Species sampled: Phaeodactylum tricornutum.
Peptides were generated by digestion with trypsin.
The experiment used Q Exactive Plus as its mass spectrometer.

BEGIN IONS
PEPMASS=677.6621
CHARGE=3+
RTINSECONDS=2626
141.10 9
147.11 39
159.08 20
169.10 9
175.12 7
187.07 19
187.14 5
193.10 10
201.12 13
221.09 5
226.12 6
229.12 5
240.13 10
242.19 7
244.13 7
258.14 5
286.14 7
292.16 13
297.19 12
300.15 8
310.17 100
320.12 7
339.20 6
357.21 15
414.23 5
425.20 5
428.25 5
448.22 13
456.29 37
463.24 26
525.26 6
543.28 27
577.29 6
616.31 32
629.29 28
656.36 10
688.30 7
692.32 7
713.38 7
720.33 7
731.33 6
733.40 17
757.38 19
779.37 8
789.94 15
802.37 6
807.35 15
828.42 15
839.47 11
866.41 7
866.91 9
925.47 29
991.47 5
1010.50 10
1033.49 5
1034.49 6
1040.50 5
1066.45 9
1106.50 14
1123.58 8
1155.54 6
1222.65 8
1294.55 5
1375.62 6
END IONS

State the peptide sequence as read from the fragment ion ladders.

The precursor, m/z 677.6621 with charge state 3+, has neutral mass 2029.964 Da.

y ladder from the C-terminus, baseline water + proton = 19.018:
y1 147.11: +128.09 = K
y2 310.17: +163.06 = Y
y3 425.20: +115.03 = D
y5 629.29: +204.09 = a gap, perhaps F + G
y6 757.38: +128.09 = K
y7 828.42: +71.04 = A
y8 925.47: +97.05 = P
y9 1040.50: +115.03 = D
y10 1155.54: +115.04 = D
y12 1375.62: +220.08 = a gap, perhaps G + Y
From the last y ion up to MH+: 655.35 = a gap (residues unknown)

Starting from a proton (1.007), the b series reads from the N-terminus:
b? 187.07: +186.06 = a gap, perhaps W, or A + D, or E + G
b? 300.15: +113.08 = L/I
b? 428.25: +128.10 = K
b? 543.28: +115.03 = D
b? 656.36: +113.08 = L/I
b? 713.38: +57.02 = G
b? 991.47: +278.09 = a gap, perhaps D + Y, or F + M, or M + M(+15.99)
b? 1106.50: +115.03 = D

Joining the ladders at b 713.38 and y 1155.54: 163.06 = Y

Putting the steps together: [186.06]LKDLGYDDPAK[204.09]DYK. This is not a full sequence. L stands for leucine or isoleucine, which have the same mass.

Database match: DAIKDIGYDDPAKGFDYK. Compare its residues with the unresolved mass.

Gap 186.06 -> DA (186.064)
Gap 204.09 -> GF (204.090)
Calculated mass 2029.963 Da; observed 2029.964 Da.

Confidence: 0.99
Identified fragments:
147.11,y1
310.17,y2
425.20,y3
629.29,y5
757.38,y6
828.42,y7
925.47,y8
463.24,y8^2
1040.50,y9
1155.54,y10
1375.62,y12
802.37,y14^2
866.41,y15^2
187.07,b2
300.15,b3
428.25,b4
543.28,b5
656.36,b6
713.38,b7
991.47,b9
1106.50,b10
292.16,y2-H2O
525.26,b5-H2O
159.08,a2
141.10,internal PA-CO
169.10,internal PA
193.10,internal GY-CO
201.12,internal DI-CO
221.09,internal GY
229.12,internal DI
242.19,internal IK
244.13,internal KD
286.14,internal DIG
297.19,internal PAK
320.12,internal GFD
357.21,internal IKD
414.23,internal KDIG
448.22,internal KGFD
616.31,internal PAKGFD
866.91,y15^2 M+1